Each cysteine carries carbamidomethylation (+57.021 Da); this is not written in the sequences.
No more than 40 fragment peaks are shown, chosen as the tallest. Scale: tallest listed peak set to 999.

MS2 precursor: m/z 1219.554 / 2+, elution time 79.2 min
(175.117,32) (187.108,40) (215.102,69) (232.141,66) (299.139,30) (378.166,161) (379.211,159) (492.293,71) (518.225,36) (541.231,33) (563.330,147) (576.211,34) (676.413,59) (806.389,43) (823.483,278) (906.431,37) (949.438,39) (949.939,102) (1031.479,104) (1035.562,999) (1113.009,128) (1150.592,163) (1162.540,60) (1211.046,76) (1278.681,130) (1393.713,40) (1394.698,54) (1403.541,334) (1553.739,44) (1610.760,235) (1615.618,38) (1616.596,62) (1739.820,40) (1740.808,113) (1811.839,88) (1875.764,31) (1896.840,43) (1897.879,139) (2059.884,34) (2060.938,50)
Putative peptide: DVYYSAEGCDKDPDFIAIFGR [0.99]
Modified residues: only the fixed ones
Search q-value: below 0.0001
Protein: Uncharacterized protein (SMACR_05495, A0A8S8ZTU5)
Observed mass: 2437.093 Da
Residues whose order the peaks leave open: D1-V2, S5-A6, P13-D14
Peak labels: 175.117: y1+, 187.108: a2+, 215.102: b2+, 232.141: y2+, 378.166: b3+, 379.211: y3+, 492.293: y4+, 541.231: b4+, 563.330: y5+, 676.413: y6+, 823.483: y7+, 949.438: y17++, 1035.562: y9+, 1150.592: y10+, 1211.046: precursor-NH3++, 1278.681: y11+, 1393.713: y12+, 1403.541: b12+, 1553.739: y13+, 1610.760: y14+, 1615.618: b14+, 1739.820: y15+, 1875.764: b16+, 1897.879: y17+, 2059.884: b18+, 2060.938: y18+

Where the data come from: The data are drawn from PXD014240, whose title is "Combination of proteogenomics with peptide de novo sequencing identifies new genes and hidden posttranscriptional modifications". Biological source: Sordaria macrospora. Sample conditions: strain: R19027 (wild type); genotype: wild type; genome: PRJNA391581; material: mycelium; time: 7 days; medium: BMM liquid medium; method: trypsin digestion, pH 8. Peptides were produced with trypsin as the protease.